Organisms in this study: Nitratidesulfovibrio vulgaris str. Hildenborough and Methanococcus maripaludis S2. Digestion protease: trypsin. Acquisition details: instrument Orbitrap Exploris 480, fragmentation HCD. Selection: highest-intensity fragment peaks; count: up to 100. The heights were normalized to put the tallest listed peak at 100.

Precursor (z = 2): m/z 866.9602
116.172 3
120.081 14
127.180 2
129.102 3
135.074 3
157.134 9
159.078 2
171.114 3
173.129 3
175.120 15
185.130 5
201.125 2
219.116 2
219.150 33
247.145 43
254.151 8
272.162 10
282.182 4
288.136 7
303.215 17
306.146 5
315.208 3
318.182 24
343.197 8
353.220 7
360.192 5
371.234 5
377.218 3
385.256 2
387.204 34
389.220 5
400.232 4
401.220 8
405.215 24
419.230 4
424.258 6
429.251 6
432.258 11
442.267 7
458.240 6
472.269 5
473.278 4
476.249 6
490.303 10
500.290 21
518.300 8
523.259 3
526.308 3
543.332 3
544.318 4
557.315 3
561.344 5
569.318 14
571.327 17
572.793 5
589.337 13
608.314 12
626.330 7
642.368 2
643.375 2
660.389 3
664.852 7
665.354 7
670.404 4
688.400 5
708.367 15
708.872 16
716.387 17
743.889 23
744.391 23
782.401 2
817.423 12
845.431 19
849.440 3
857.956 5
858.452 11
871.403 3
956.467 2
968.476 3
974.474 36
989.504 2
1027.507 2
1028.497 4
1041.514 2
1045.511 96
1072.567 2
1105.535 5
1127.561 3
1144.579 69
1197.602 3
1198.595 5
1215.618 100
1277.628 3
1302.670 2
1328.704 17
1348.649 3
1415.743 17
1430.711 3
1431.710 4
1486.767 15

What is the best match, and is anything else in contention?
VFASIAVAEEFHEKR - secure

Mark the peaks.
1215.618 y10; 1045.511 y8; 1144.579 y9; 247.145 b2; 974.474 y7; 387.204 b4-18; 219.150 a2; 405.215 b4; 318.182 b3; 744.391 y13(2+) 13C; 743.889 y13(2+); 500.290 b5-18; 845.431 y6; 571.327 b6-18; 1328.704 y11; 303.215 y2; 716.387 y5; 1415.743 y12; 708.872 y12(2+) 13C; 175.120 y1; 1486.767 y13; 708.367 y12(2+); 569.318 y4; 120.081 F immonium; 589.337 b6; 608.314 y10(2+); 817.423 y14(2+); 858.452 precursor-17(2+); 432.258 y3; 490.303 a5; 157.134 internal IA-28; 518.300 b5; 343.197 internal ASIA; 665.354 y11(2+) 13C; 664.852 y11(2+); 288.136 internal FAS-18; 306.146 internal FAS; 371.234 internal SIAV; 561.344 a6; 572.793 y9(2+); 1198.595 y10-17; 688.400 b7; 857.956 precursor-18(2+); 185.130 internal IA; 1431.710 b13 13C; 419.230 internal FASI; 1430.711 b13; 173.129 internal SI-28; 1127.561 y9-17; 523.259 y8(2+); 1197.602 y10-18; 377.218 a4; 1027.507 y8-18; 201.125 internal SI; 956.467 y7-18; 159.078 internal AS; 219.116 internal FA
Looks chimeric with: GITIATAHVEYETATR (2+), giving 171.114 b2; 272.162 b3; 968.476 y8; 1105.535 y9; 1348.649 y12